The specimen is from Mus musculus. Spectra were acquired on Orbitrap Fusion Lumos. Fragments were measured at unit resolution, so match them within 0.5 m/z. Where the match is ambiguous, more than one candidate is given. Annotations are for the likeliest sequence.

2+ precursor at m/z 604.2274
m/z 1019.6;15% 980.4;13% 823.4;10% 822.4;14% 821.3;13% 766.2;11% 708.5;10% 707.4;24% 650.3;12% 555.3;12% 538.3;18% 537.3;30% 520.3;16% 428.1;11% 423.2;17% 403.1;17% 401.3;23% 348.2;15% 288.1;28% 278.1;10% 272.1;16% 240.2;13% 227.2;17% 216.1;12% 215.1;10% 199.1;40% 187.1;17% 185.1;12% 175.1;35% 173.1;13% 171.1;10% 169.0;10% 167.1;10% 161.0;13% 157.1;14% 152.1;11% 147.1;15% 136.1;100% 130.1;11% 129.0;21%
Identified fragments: 157.1 [y_1-H2O]; 173.1 [b_2-H3PO4]; 175.1 [y_1]; 288.1 [b_3-H3PO4]; 403.1 [b_4-H3PO4]; 423.2 [y_3]; 520.3 [y_4-NH3]; 537.3 [y_4]; 555.3 [precursor-H3PO4++]; 650.3 [y_5]; 707.4 [y_6]; 708.5 [y_6 iso1]; 822.4 [y_7]
Best match: S[+79.9663]CDDGLNTFR, probability 99%
Elemental formula: C45H71N14O21PS | Mass error: +2.1 ppm | Intensity explained: 33% | Source protein: Rho GTPase-activating protein 23 (Arhgap23, Q69ZH9) | Taxon: Mus musculus | Residues whose order the peaks leave open: S1-D3, T8-F9